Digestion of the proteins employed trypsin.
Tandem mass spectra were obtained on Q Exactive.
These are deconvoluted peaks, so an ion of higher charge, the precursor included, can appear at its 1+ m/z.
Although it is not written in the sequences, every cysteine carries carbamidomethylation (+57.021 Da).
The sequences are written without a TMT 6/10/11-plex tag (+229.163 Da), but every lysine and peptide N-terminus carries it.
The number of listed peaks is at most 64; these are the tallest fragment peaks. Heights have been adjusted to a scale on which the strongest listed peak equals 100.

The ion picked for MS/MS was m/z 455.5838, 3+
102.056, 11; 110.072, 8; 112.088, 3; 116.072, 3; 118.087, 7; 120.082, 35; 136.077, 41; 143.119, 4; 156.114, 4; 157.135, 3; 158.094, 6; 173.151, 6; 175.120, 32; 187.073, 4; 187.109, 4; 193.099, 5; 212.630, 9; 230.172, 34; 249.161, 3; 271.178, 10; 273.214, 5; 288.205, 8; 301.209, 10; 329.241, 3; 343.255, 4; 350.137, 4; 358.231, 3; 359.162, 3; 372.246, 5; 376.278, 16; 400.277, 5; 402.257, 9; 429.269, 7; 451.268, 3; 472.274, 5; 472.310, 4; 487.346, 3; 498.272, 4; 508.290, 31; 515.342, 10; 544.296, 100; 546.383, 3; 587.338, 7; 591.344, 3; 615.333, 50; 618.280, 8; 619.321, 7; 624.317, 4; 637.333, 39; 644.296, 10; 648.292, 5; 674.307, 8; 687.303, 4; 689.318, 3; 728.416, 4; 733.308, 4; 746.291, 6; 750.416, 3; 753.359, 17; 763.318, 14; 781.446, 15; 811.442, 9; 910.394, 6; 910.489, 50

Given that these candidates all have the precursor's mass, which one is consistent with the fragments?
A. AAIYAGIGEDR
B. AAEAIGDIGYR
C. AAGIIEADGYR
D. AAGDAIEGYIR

(D)
Series b and y, matched ions: 3 for A, 4 for B, 4 for C and 12 for D.

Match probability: 99%
Fragment matches:
b4: 544.30
b5: 615.33
imm. Y: 136.08
y5: 637.33
tag ion: 230.17
y1: 175.12
y4: 508.29
imm. E: 102.06
b1: 301.21
y2-NH3: 271.18
y2: 288.21
y5-H2O: 619.32
a5: 587.34
b3: 429.27
y1-NH3: 158.09
a1: 273.21
b2: 372.25
int EGY: 350.14
b6: 728.42
int DA: 187.07
y3: 451.27
imm. R-NH3: 112.09
y6: 750.42